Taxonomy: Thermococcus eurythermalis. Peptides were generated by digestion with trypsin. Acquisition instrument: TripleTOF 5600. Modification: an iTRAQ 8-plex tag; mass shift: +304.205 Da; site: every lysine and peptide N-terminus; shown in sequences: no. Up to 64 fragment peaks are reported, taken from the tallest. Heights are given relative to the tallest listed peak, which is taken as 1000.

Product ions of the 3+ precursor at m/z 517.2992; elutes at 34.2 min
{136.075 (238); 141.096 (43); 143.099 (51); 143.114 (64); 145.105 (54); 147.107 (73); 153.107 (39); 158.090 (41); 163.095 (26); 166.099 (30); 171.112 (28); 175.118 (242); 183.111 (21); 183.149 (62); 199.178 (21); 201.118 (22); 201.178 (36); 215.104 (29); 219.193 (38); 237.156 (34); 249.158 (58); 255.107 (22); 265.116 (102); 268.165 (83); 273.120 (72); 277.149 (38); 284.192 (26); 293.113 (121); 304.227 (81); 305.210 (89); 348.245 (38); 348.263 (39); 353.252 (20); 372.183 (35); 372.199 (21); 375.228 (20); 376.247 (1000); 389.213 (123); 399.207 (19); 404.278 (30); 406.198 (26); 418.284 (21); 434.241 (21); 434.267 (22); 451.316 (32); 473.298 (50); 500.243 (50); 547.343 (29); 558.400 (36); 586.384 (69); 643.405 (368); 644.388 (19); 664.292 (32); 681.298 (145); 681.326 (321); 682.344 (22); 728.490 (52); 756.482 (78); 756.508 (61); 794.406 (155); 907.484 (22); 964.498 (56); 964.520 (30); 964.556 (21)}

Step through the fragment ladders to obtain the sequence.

The uncharged mass of the precursor at m/z 517.2992 (3+) is 1548.876 Da.

Series: y; read from: C-terminus; start: water plus a proton (19.018):
y1 175.118: +156.100 = R
y3 389.213: +214.095 = possibly D + V (order not shown)
y5 681.326: +292.113 = possibly E + Y (order not shown)
y6 794.406: +113.080 = L/I
y7 907.484: +113.078 = L/I
y8 964.520: +57.036 = G
Going from the last y ion to the whole peptide (MH+): 585.36 = residues not identified by this step

b ions in order from the N-terminus, measured from a proton (1.007):
b1 376.247: +375.240 = A with the terminal +304.21
b2 473.298: +97.051 = P
b3 586.384: +113.086 = L/I
b4 643.405: +57.021 = G
b5 756.482: +113.077 = L/I

Combined: APLGLL(292.113 Da)(214.095 Da)R. These steps give only the mass of each gap. Each L may be isoleucine.

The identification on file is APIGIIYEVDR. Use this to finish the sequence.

292.113 Da is YE, whose residues add up to 292.106.
214.095 Da is VD, whose residues add up to 214.095.
The whole peptide comes to 1548.882 Da, against 1548.876 measured.

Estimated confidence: near certain, 99%
Explained peaks:
376.247	b1
643.405	b4
681.326	y5
175.118	y1
136.075	imm Y
794.406	y6
389.213	y3
293.113	internal-YE
265.116	internal-YE-CO
305.210	whole tag
268.165	internal-PIG
756.482	b5
273.120	y2-NH3
586.384	b3
728.490	a5
500.243	y4-H2O
473.298	b2
158.090	y1-NH3
558.400	a3
372.183	y3-NH3
664.292	y5-NH3
964.520	y8
215.104	internal-VD
171.112	internal-IG
406.198	internal-IYE
907.484	y7